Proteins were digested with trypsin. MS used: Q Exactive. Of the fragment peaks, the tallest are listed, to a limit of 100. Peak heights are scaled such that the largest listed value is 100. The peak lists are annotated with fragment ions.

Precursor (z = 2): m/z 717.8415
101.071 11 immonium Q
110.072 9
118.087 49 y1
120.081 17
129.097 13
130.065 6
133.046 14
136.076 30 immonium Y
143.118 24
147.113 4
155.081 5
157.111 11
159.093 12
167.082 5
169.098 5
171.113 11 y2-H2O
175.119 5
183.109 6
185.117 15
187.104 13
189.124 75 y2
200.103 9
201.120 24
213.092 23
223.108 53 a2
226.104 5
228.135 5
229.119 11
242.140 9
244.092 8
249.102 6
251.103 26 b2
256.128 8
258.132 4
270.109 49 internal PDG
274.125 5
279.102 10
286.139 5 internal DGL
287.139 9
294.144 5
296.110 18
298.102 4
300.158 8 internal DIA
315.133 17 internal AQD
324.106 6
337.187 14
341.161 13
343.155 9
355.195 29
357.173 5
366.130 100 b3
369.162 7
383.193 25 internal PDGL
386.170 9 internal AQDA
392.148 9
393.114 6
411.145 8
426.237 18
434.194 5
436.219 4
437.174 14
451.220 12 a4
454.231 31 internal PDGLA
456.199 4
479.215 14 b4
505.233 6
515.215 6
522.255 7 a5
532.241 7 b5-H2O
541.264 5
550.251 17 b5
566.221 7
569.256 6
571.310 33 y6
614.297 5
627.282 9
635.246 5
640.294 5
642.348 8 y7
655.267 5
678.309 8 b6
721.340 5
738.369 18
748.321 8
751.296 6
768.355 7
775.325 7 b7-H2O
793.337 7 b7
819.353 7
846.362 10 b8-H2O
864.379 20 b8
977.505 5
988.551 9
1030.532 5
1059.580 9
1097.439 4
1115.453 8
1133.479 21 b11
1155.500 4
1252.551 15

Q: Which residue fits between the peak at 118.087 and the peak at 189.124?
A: The separation is 71.037, consistent with alanine (A) at residue mass 71.037.

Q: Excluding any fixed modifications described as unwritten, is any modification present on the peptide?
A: Nope.

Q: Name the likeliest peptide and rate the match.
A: SYDIAQDAPDGLAV (prob. 0.99)

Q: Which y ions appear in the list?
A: y1, y2, y6 and y7.